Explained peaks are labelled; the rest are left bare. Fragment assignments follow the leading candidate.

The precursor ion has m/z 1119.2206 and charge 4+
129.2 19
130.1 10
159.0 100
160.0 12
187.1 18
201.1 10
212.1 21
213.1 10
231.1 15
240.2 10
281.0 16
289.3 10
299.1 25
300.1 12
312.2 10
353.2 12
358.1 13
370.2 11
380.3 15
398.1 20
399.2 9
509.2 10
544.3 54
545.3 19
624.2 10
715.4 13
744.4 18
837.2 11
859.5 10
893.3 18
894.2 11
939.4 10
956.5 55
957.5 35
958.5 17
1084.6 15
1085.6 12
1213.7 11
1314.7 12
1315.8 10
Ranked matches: no reliable match
Measured neutral mass: 4472.853 Da

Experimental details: The analysed material came from Mus musculus. Note that the instrument was Orbitrap Fusion Lumos. Expect fragment mass errors of up to 0.5 m/z.